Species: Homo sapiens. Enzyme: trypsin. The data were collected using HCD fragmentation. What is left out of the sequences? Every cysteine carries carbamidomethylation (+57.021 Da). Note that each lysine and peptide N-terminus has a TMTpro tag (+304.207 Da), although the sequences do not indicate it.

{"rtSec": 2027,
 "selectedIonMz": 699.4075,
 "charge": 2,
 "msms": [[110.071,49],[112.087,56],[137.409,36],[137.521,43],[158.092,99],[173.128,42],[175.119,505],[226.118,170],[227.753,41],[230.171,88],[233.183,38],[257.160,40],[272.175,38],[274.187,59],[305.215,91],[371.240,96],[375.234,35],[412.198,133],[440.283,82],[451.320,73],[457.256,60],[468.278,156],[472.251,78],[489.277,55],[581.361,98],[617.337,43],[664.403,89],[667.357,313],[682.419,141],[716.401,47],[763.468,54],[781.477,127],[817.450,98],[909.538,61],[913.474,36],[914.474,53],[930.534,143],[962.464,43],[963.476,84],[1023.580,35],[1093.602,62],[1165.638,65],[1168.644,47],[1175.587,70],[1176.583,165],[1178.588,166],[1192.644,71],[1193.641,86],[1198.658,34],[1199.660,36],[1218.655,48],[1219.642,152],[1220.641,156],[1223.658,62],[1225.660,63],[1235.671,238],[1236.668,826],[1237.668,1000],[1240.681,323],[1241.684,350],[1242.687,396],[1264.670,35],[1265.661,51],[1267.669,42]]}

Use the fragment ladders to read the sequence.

Converting the precursor at m/z 699.4075 (2+) to neutral mass gives 1396.800 Da.

The y ions, taken from the C-terminus, build up from water plus a proton (19.018):
y1 175.119: +156.101 = R
y2 274.187: +99.068 = V
y3 375.234: +101.047 = T
y4 489.277: +114.043 = N
y5 617.337: +128.060 = Q
y6 716.401: +99.064 = V
y7 817.450: +101.049 = T
y8 930.534: +113.084 = L/I
Interval from the last y ion to the full peptide (MH+): 467.27 = Y with the terminal +304.21

b ladder, starting at 1.007 for a proton, read from the N-terminus:
b1 468.278: +467.271 = Y with the terminal +304.21
b2 581.361: +113.083 = L/I
b4 781.477: +200.116 = a gap that fits L/I + S, or T + V (order open)
b5 909.538: +128.061 = Q
b6 1023.580: +114.042 = N
Delta mass, final b ion to full peptide (MH+ minus water): 356.22 = a gap that this step does not resolve

Calculated mass 1396.800 Da; matched peptide YLTVQNTVR. The ladders do not distinguish L from I.

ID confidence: confident
Peak identities:
112.087 → imm(R-NH3)
158.092 → y1-NH3
175.119 → y1
257.160 → y2-NH3
274.187 → y2
305.215 → tag ion
375.234 → y3
440.283 → a1
457.256 → y8-NH3²⁺
468.278 → b1
472.251 → y4-NH3
489.277 → y4
581.361 → b2
617.337 → y5
664.403 → b3-H2O
716.401 → y6
763.468 → b4-H2O
781.477 → b4
817.450 → y7
909.538 → b5
930.534 → y8
1023.580 → b6